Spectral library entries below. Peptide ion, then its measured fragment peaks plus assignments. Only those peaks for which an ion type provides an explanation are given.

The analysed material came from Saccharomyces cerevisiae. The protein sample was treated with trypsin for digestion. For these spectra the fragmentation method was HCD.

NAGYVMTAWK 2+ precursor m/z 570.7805
(129.103,62) y1-H2O;
(130.087,35) y1-NH3;
(136.076,98) Y immonium;
(147.114,48) y1;
(158.093,100) a2;
(159.094,28) W immonium;
(186.088,83) b2;
(243.110,26) b3;
(333.194,34) y2;
(505.282,25) y4;
(636.324,43) y5;
(735.390,52) y6;
(955.471,63) y8
Assignment confidence: secure, 99%

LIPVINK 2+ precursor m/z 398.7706
(129.103,45) y1-H2O;
(130.087,31) y1-NH3;
(147.114,22) y1;
(169.134,26) internal-PV-CO;
(197.129,44) internal-PV;
(199.181,100) a2;
(227.177,15) b2;
(261.157,35) y2;
(285.685,43) y5^2;
(310.214,12) internal-IPV;
(374.241,39) y3;
(473.308,21) y4;
(553.335,5) y5-NH3;
(570.358,75) y5
Assignment confidence: secure, 99%

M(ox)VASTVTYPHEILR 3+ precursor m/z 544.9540
(102.056,17) E immonium;
(110.072,48) H immonium;
(136.076,65) Y immonium;
(175.120,37) y1;
(183.115,35) b2-CH4SO;
(219.118,72) a2;
(247.112,26) b2;
(318.148,11) b3;
(334.198,15) y5^2;
(382.727,24) y6^2;
(530.327,14) y4;
(667.393,13) y5;
(764.447,100) y6;
(927.511,30) y7;
(1028.567,33) y8
Assignment confidence: secure, 99%